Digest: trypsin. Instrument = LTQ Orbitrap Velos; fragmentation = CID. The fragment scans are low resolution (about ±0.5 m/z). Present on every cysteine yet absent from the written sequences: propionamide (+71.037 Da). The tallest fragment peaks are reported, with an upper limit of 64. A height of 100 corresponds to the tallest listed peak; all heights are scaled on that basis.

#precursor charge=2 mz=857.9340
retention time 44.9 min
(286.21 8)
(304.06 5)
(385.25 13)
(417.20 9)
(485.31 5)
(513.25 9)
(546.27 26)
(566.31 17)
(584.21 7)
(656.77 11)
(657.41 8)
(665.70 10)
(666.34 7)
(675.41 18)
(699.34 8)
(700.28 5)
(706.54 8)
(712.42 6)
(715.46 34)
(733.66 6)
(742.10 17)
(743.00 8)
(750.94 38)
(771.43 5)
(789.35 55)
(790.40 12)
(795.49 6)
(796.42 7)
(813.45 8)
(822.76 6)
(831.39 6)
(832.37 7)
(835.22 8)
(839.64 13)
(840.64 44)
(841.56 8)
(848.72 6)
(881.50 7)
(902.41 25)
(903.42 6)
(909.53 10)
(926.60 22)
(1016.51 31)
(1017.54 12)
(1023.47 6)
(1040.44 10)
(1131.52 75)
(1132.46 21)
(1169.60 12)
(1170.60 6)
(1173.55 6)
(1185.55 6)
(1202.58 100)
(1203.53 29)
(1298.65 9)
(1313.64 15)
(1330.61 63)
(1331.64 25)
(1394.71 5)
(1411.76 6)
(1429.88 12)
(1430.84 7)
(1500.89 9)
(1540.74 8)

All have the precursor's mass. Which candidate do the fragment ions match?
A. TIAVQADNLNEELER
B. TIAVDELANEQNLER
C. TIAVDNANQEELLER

A fits best. Compare the matched b and y ions: 28 for A, 16 for B and 14 for C.

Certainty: confident
Labelled peaks:
304.06 → y2
385.25 → b4
417.20 → y3
485.31 → a5
513.25 → b5
546.27 → y4
566.31 → b6-H2O
584.21 → b6
665.70 → y11^2+
675.41 → y5
699.34 → b7
706.54 → y12-H2O^2+
715.46 → y12^2+
742.10 → y13-H2O^2+
750.94 → y13^2+
771.43 → y6-H2O
789.35 → y6
790.40 → y6 isotope
795.49 → b8-H2O
796.42 → b8-NH3
813.45 → b8
902.41 → y7
903.42 → y7 isotope
909.53 → b9-NH3
926.60 → b9
1016.51 → y8
1017.54 → y8 isotope
1023.47 → b10-NH3
1040.44 → b10
1131.52 → y9
1132.46 → y9 isotope
1169.60 → b11
1170.60 → b11 isotope
1185.55 → y10-NH3
1202.58 → y10
1203.53 → y10 isotope
1298.65 → b12
1313.64 → y11-NH3
1330.61 → y11
1331.64 → y11 isotope
1394.71 → b13-NH3
1411.76 → b13
1429.88 → y12
1430.84 → y12 isotope
1500.89 → y13
1540.74 → b14